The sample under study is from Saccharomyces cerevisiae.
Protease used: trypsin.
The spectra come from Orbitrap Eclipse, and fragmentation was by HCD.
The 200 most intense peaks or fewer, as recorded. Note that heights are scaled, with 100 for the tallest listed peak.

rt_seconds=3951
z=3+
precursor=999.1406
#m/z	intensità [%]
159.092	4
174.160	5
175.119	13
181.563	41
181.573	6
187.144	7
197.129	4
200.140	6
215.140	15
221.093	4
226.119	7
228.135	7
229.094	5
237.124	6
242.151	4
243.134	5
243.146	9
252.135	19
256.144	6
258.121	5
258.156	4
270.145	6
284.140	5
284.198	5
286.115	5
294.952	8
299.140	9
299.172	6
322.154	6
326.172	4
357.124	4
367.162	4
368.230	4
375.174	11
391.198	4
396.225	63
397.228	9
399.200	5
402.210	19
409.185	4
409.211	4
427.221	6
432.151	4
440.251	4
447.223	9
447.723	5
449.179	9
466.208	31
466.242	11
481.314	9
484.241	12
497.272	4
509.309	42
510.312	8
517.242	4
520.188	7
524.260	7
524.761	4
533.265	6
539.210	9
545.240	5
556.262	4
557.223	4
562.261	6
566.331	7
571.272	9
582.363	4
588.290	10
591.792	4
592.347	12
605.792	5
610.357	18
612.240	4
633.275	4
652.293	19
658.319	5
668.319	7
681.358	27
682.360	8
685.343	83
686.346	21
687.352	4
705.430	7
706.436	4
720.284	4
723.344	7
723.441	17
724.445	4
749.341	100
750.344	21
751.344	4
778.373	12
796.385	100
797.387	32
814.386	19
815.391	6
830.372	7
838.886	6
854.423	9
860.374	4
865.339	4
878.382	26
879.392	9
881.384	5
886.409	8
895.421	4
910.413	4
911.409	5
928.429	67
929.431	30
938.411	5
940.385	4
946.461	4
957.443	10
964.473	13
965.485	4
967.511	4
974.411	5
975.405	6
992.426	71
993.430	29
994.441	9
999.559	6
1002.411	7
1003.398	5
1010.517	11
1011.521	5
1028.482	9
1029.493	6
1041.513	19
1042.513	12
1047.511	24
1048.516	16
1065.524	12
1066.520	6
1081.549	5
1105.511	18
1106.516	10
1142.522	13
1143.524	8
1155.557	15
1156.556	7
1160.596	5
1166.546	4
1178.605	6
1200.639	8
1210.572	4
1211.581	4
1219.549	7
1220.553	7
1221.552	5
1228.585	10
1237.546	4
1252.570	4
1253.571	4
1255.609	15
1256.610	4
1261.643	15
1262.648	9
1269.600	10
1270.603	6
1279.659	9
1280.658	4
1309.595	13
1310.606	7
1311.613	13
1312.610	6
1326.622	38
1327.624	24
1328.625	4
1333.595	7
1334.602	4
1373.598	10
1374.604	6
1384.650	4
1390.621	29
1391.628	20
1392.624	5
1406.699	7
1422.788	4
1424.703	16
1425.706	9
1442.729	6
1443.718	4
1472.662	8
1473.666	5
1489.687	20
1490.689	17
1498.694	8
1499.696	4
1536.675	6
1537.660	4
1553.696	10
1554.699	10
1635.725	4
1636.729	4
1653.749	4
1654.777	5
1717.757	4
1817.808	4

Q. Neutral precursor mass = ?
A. Mass (neutral) 2994.400 Da, computed as (m/z − 1.00728) × 3.

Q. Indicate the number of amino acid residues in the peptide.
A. Number of residues: 27.

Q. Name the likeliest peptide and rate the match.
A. LTPGAK[+42.0106]IGDDPATYYGNNINEPWGSM[+15.9949]R (confidence 0.99)

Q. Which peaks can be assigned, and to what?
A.
m/z 749.341: y6
m/z 685.343: y6-CH4SO
m/z 992.426: y8
m/z 928.429: y8-CH4SO
m/z 396.225: internal-PGAK[+42.0106]
m/z 509.309: internal-PGAK[+42.0106]I
m/z 1326.622: y12-CH4SO
m/z 466.208: y4
m/z 929.431: y8-CH4SO M+1
m/z 1390.621: y12
m/z 993.430: y8 M+1
m/z 878.382: y7
m/z 1327.624: y12-CH4SO M+1
m/z 686.346: y6-CH4SO M+1
m/z 750.344: y6 M+1
m/z 1391.628: y12 M+1
m/z 1489.687: y13-CH4SO
m/z 814.386: y7-CH4SO
m/z 402.210: y4-CH4SO
m/z 252.135: internal-PAT-H2O
m/z 1041.513: y9-CH4SO
m/z 652.293: y5
m/z 610.357: b6
m/z 1105.511: y9
m/z 1490.689: y13-CH4SO M+1
m/z 723.441: b7
m/z 1424.703: b14-H2O
m/z 215.140: b2
m/z 1155.557: y10-CH4SO
m/z 1261.643: b13-H2O
m/z 175.119: y1
m/z 592.347: b6-H2O
m/z 1042.513: y9-CH4SO M+1
m/z 1010.517: b10
m/z 375.174: y6(2+)
m/z 1553.696: y13
m/z 1269.600: y11-CH4SO
m/z 1373.598: y12-NH3
m/z 1106.516: y9 M+1
m/z 588.290: y5-CH4SO
m/z 1554.699: y13 M+1
m/z 397.228: internal-PGAK[+42.0106] M+1
m/z 994.441: y8 M+2
m/z 449.179: y4-NH3
m/z 1262.648: b13-H2O M+1
m/z 1425.706: b14-H2O M+1
m/z 1279.659: b13
m/z 879.392: y7 M+1
m/z 510.312: internal-PGAK[+42.0106]I M+1
m/z 1219.549: y10
m/z 705.430: b7-H2O
m/z 1156.556: y10-CH4SO M+1
m/z 1333.595: y11
m/z 187.144: a2
m/z 1220.553: y10 M+1
m/z 226.119: internal-PGA
m/z 566.331: internal-PGAK[+42.0106]IG
m/z 975.405: y8-NH3
m/z 815.391: y7-CH4SO M+1
m/z 1178.605: b12
m/z 1442.729: b14
m/z 1374.604: y12-NH3 M+1
m/z 270.145: internal-PAT
m/z 322.154: y2
m/z 1270.603: y11-CH4SO M+1
m/z 299.172: internal-GAK[+42.0106]
m/z 974.411: y8-H2O
m/z 284.198: a3
m/z 1221.552: y10 M+2
m/z 1011.521: b10 M+1
m/z 1392.624: y12 M+2
m/z 1160.596: b12-H2O
m/z 286.115: internal-GNN
m/z 399.200: internal-GNNI
m/z 724.445: b7 M+1
m/z 440.251: b5
m/z 706.436: b7-H2O M+1
m/z 1280.658: b13 M+1
m/z 1334.602: y11 M+1
m/z 197.129: b2-H2O
m/z 258.156: y2-CH4SO
m/z 860.374: y7-H2O
m/z 1817.808: y15
m/z 687.352: y6-CH4SO M+2
m/z 582.363: a6
m/z 751.344: y6 M+2
m/z 409.185: y3
m/z 1328.625: y12-CH4SO M+2
m/z 159.092: immonium W

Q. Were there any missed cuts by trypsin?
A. None.